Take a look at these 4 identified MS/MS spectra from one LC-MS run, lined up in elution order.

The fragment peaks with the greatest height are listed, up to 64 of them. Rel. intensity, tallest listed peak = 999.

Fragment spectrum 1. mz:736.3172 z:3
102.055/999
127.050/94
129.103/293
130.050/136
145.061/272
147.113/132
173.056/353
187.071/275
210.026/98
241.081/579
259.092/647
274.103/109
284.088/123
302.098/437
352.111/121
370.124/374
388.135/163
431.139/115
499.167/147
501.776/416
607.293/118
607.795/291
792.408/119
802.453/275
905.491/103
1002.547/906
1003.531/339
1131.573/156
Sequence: DGEEEEEEEEPLDESSVKK (probable)
Assigned peaks:
| m/z | ion |
|---|---|
| 147.113 | y1 |
| 792.408 | y7 |
| 905.491 | y8 |
| 1002.547 | y9 |
| 501.776 | y9^2 |
| 173.056 | b2 |
| 302.098 | b3 |
| 431.139 | b4 |
| 129.103 | y1-H2O |
| 284.088 | b3-H2O |
| 145.061 | a2 |
| 274.103 | a3 |
| 370.124 | internal-EEE-H2O |
| 388.135 | internal-EEE |
| 102.055 | immonium E |

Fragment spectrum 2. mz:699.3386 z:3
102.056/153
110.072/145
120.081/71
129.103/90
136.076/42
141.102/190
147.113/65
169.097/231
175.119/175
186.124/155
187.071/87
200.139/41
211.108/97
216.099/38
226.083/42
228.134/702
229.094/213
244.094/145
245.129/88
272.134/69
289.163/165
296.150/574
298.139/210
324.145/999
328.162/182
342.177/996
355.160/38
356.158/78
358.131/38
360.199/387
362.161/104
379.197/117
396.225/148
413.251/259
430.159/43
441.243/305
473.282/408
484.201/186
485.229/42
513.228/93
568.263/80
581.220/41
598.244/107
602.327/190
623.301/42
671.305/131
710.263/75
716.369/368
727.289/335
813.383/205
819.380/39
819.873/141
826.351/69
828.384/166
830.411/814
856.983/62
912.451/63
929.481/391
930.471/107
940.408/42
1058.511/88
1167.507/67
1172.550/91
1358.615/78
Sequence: INNVPAEGENEVNNELANR (confident)
Assigned peaks:
| m/z | ion |
|---|---|
| 175.119 | y1 |
| 289.163 | y2 |
| 360.199 | y3 |
| 473.282 | y4 |
| 602.327 | y5 |
| 716.369 | y6 |
| 830.411 | y7 |
| 929.481 | y8 |
| 1058.511 | y9 |
| 1358.615 | y12 |
| 828.384 | y15^2 |
| 228.134 | b2 |
| 342.177 | b3 |
| 441.243 | b4 |
| 272.134 | y2-NH3 |
| 813.383 | y7-NH3 |
| 912.451 | y8-NH3 |
| 671.305 | y12-NH3^2 |
| 819.380 | y15-H2O^2 |
| 819.873 | y15-NH3^2 |
| 211.108 | b2-NH3 |
| 200.139 | a2 |
| 413.251 | a4 |
| 141.102 | internal-PA-CO |
| 169.097 | internal-PA |
| 187.071 | internal-EG |
| 216.099 | internal-EN-CO |
| 226.083 | internal-EN-H2O |
| 229.094 | internal-NN |
| 244.094 | internal-EN |
| 298.139 | internal-PAE |
| 328.162 | internal-NNV |
| 355.160 | internal-PAEG |
| 430.159 | internal-EGEN |
| 484.201 | internal-PAEGE |
| 598.244 | internal-PAEGEN |
| 102.056 | immonium E |

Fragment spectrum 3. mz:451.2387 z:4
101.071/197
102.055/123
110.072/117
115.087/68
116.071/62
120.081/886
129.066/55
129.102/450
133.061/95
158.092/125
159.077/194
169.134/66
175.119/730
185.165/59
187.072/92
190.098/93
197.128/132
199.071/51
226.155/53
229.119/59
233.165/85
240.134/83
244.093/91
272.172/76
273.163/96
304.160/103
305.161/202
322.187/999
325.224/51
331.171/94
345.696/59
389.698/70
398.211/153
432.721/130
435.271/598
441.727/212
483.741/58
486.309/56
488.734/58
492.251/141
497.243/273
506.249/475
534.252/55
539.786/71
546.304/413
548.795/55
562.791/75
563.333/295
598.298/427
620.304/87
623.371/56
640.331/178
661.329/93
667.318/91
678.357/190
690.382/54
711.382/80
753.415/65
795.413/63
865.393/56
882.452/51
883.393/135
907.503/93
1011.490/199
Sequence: KPLFHGDSEIDQLFR (probable)
Assigned peaks:
| m/z | ion |
|---|---|
| 175.119 | y1 |
| 322.187 | y2 |
| 435.271 | y3 |
| 563.333 | y4 |
| 678.357 | y5 |
| 226.155 | b2 |
| 486.309 | b4 |
| 623.371 | b5 |
| 795.413 | b7 |
| 398.211 | b7^2 |
| 882.452 | b8 |
| 441.727 | b8^2 |
| 1011.490 | b9 |
| 506.249 | b9^2 |
| 562.791 | b10^2 |
| 620.304 | b11^2 |
| 158.092 | y1-NH3 |
| 305.161 | y2-NH3 |
| 546.304 | y4-NH3 |
| 661.329 | y5-NH3 |
| 331.171 | y5-NH3^2 |
| 389.698 | b7-NH3^2 |
| 432.721 | b8-H2O^2 |
| 497.243 | b9-H2O^2 |
| 229.119 | internal-ID |
| 244.093 | internal-DQ |
| 667.318 | internal-PLFHGD |
| 101.071 | immonium Q |
| 102.055 | immonium E |
| 110.072 | immonium H |
| 120.081 | immonium F |

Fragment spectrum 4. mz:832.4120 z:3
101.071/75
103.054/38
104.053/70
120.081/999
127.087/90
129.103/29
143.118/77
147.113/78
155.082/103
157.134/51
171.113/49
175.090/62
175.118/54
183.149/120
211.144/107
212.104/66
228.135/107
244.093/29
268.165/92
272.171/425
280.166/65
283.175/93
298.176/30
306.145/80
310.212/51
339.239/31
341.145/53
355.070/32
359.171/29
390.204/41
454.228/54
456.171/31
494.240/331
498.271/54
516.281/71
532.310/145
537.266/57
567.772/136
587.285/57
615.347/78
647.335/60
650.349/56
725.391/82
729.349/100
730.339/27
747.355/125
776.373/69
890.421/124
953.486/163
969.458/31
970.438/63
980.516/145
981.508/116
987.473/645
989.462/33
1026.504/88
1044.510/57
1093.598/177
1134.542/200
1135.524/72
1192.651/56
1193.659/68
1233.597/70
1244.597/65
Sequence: GIGMGMTVPISFAVFPNEDGSLQK (confident)
Assigned peaks:
| m/z | ion |
|---|---|
| 147.113 | y1 |
| 532.310 | y5 |
| 647.335 | y6 |
| 776.373 | y7 |
| 890.421 | y8 |
| 987.473 | y9 |
| 494.240 | y9^2 |
| 1134.542 | y10 |
| 567.772 | y10^2 |
| 1233.597 | y11 |
| 171.113 | b2 |
| 228.135 | b3 |
| 359.171 | b4 |
| 747.355 | b8 |
| 1044.510 | b11 |
| 129.103 | y1-H2O |
| 969.458 | y9-H2O |
| 970.438 | y9-NH3 |
| 729.349 | b8-H2O |
| 1026.504 | b11-H2O |
| 1244.597 | b13-H2O |
| 143.118 | a2 |
| 183.149 | internal-PI-CO |
| 211.144 | internal-PI |
| 212.104 | internal-PN |
| 244.093 | internal-NE |
| 280.166 | internal-TVP-H2O |
| 298.176 | internal-TVP |
| 306.145 | internal-SFA |
| 310.212 | internal-VPI |
| 341.145 | internal-PNE |
| 456.171 | internal-PNED |
| 516.281 | internal-PISFA |
| 615.347 | internal-PISFAV |
| 101.071 | immonium Q |
| 104.053 | immonium M |
| 120.081 | immonium F |

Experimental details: Sample source (organism): Homo sapiens. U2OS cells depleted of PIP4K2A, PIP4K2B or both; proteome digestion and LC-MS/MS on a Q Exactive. The sample: strain: U2OS; material: cells. The digestion used trypsin. Spectra were acquired on Q Exactive.